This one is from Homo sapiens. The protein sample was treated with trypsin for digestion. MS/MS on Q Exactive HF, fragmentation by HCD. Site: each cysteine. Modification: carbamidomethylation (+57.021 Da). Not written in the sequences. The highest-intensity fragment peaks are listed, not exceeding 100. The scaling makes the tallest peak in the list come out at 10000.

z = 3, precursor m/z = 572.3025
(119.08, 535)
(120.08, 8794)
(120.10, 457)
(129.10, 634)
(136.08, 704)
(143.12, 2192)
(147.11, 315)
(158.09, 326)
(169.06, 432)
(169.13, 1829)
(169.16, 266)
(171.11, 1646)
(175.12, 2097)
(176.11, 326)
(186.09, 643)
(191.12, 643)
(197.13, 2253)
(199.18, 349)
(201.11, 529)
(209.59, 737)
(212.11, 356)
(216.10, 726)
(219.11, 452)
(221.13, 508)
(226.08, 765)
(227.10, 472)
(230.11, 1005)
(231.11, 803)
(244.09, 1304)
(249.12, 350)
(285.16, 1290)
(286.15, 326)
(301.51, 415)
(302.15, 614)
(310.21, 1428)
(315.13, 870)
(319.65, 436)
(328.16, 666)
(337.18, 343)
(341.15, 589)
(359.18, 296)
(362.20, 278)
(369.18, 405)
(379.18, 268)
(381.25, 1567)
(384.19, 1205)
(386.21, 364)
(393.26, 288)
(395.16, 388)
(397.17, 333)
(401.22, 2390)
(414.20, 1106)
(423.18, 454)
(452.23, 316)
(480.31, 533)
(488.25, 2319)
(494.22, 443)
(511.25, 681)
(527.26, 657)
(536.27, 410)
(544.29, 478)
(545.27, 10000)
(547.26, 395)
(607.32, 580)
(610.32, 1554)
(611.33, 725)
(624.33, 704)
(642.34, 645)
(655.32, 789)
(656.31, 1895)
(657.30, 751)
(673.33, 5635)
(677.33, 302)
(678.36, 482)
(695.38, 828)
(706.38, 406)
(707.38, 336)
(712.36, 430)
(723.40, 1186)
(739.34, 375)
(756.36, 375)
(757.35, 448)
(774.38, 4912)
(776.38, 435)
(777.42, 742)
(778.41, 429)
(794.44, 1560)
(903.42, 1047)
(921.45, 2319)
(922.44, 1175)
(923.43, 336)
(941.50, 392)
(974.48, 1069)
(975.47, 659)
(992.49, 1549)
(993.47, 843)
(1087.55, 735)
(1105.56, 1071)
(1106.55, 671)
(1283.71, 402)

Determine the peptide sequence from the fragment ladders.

A precursor at m/z 572.3025 with charge 3+ means a neutral mass of 1713.886 Da.

Here is the y series, read from the C-terminus and starting from water plus a proton (19.018):
y1 175.12: +156.10 = R
y3 401.22: +226.10 = maybe E + P; order not shown
y4 488.25: +87.03 = S
y5 545.27: +57.02 = G
y6 673.33: +128.06 = Q
y7 774.38: +101.05 = T
y8 921.45: +147.07 = F
y9 992.49: +71.04 = A
y10 1105.56: +113.07 = L/I
What is left from the last y ion to MH+: 609.33 = a stretch of undetermined residues

b ladder (N-terminus first), start = proton (1.007):
b2 171.11: +170.10 = maybe A + V, or G + L/I; order not shown
b3 285.16: +114.05 = N
b4 414.20: +129.04 = E
b5 511.25: +97.05 = P
b6 610.32: +99.07 = V
b7 723.40: +113.08 = L/I
b8 794.44: +71.04 = A
b9 941.50: +147.06 = F

Reading, N- to C-terminus: [170.10]NEPVLAFTQGS[226.10]R (unresolved stretches are given as masses). Any L could be I.

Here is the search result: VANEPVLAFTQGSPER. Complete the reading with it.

Gap 170.10 -> VA (170.106)
Gap 226.10 -> PE (226.095)
The peptide's calculated mass is 1713.869 Da.

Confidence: firm
Fragment annotation: F immonium 120.08, a2 143.12, y1-NH3 158.09, internal PV-CO 169.13, b2 171.11, y1 175.12, internal AN 186.09, internal AF-CO 191.12, internal PV 197.13, y3²⁺ 201.11, internal TQ-H2O 212.11, internal NE-CO 216.10, internal AF 219.11, internal FT-CO 221.13, internal NE-H2O 226.08, internal EP 227.10, internal TQ 230.11, internal FT-H2O 231.11, internal NE 244.09, internal FT 249.12, b3 285.16, y2-H2O 286.15, internal PVL 310.21, internal ANE 315.13, y6-H2O²⁺ 328.16, y7-NH3²⁺ 379.18, internal PVLA 381.25, y3-NH3 384.19, a4 386.21, b4-NH3 397.17, y3 401.22, b4 414.20, y4 488.25, b5-NH3 494.22, b5 511.25, y5-H2O 527.26, y5 545.27, b6 610.32, y12-H2O²⁺ 642.34, y6-H2O 655.32, y6-NH3 656.31, y6 673.33, b7-NH3 706.38, b7 723.40, y7-H2O 756.36, y7-NH3 757.35, y7 774.38, b8-NH3 777.42, b8 794.44, y8-H2O 903.42, y8 921.45, b9 941.50, y9-H2O 974.48, y9-NH3 975.47, y9 992.49, y10-H2O 1087.55, y10 1105.56